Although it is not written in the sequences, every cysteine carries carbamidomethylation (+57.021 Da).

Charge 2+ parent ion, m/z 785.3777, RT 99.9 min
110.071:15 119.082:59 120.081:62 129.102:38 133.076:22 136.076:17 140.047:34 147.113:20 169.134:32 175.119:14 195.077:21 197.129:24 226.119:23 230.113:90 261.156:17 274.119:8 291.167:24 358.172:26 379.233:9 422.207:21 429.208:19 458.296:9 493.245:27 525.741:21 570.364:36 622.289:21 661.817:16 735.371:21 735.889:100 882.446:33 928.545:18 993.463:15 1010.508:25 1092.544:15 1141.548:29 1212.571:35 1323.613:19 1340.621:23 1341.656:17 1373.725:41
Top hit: TQQAMQFLEAMGSK, almost certain, 99%
Chemical formula: C66H108N18O22S2; Theoretical neutral mass: 1568.7327 Da; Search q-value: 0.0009; Measured neutral mass: 1568.741 Da; Peptide ends: one end was not made by the enzyme; Order not shown by the fragments: T1-Q2, G12-S13
Fragment ions: 147.11: y1, 291.17: y3, 422.21: y4, 493.25: y5, 622.29: y6, 735.37: y7, 882.45: y8, 1010.51: y9, 1141.55: y10, 1212.57: y11, 1340.62: y12, 230.11: b2, 358.17: b3, 429.21: b4, 129.10: y1-H2O, 993.46: y9-NH3, 1323.61: y12-NH3, 661.82: y12-H2O²⁺, 120.08: imm(F)

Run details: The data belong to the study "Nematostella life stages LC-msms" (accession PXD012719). Taxonomy: Nematostella vectensis. The protease used was trypsin. Setup: Q Exactive, HCD.